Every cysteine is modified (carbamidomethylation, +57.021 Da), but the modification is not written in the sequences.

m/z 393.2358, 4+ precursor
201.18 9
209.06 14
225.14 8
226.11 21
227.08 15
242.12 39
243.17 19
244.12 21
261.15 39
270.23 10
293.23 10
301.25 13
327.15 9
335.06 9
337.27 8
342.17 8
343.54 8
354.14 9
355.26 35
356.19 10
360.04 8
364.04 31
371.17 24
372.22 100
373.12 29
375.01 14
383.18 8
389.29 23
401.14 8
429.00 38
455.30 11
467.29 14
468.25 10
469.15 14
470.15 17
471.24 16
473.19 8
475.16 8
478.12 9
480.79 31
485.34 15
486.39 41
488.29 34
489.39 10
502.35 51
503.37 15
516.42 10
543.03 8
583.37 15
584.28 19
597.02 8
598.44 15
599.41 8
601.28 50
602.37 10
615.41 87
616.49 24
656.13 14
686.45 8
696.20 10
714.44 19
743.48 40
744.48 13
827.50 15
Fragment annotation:
261.15  y2
389.29  y3
502.35  y4
615.41  y5
743.48  y6
372.22  y6++
429.00  y7++
543.03  y9++
242.12  b2
601.28  b5
301.25  b5++
714.44  b6
827.50  b7
225.14  b2-NH3
584.28  b5-NH3
244.12  y2-NH3 or b4++
371.17  b3 or y3-H2O
485.34  y8++ or y4-NH3
486.39  b4 or y12+++
503.37  y4 13C
602.37  b5 13C
616.49  y5 13C
744.48  y6 13C
Peptide candidates:
* IKEDDLIKILQNK (near certain, 99%)
Modifications: none
Error: +0.2 ppm
Matched intensity: 56%
Cleavages seen: 9 of 12
Observed mass: 1568.914 Da

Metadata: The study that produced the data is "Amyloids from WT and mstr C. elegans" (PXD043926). The biological material was derived from Caenorhabditis elegans. Young adult worms homogenized in NP-40 lysis buffer, Benzonase-treated; insoluble pellet washed, amyloids recovered in water washes and salted out with 200 mM NaCl; trypsin and chymotrypsin digestion; Orbitrap Fusion Lumos LC-MS/MS. Conditions of this sample: strain: N2; genotype: wild type; material: whole worms; time: young adult; extract: amyloid enrichment (water-recovered, NaCl-precipitated insoluble fraction). Peptides were produced with trypsin as the protease. The instrument in this experiment was Orbitrap Fusion Lumos; ions were fragmented by HCD. Expect fragment mass errors of up to 0.5 m/z.